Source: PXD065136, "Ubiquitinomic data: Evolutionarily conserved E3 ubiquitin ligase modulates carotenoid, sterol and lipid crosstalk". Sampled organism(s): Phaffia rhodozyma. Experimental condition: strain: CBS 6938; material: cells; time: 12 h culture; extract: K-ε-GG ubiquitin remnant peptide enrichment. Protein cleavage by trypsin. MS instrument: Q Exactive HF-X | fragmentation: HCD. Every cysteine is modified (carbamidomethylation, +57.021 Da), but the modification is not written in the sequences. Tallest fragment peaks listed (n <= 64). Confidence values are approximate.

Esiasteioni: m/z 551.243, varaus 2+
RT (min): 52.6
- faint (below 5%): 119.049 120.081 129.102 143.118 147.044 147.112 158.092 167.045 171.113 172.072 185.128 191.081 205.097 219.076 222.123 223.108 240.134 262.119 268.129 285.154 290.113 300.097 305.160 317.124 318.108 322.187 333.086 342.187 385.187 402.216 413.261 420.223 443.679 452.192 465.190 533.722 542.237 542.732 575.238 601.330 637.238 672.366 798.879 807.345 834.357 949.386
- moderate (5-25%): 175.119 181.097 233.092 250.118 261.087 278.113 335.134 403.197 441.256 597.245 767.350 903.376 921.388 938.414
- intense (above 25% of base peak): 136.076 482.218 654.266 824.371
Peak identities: y1 +R 175.119, y2 +F 322.187, y3 +C 482.218, y4 +D 597.245, y5 +G 654.266, y6 +L 767.350, y7 +G 824.371, y8 +N 938.414, b2 +YN 278.113, b3 +G 335.134, y1-NH3 158.092, y2-NH3 305.160, y3-NH3 465.190, y5-NH3 637.238, y7-NH3 807.345, y8-NH3 921.388, b2-NH3 261.087, b3-H2O 317.124, b3-NH3 318.108, a2 250.118, parent-H2O++ 542.237, parent-NH3++ 542.732, int GL-CO 143.118, int GL 171.113, int NG 172.072, int NGL 285.154, int GDC 333.086, immonium F 120.081, immonium Y 136.076
Putative IDs: {"YNGLGDCFR": 0.99}
Modified residues: only the fixed ones; Share of listed intensity explained: 77%; Bonds covered: 8 of 8; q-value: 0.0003; Source protein: ADP/ATP translocase (A0A0F7SX68); Position in protein: 56-64; Protein's organism: Phaffia rhodozyma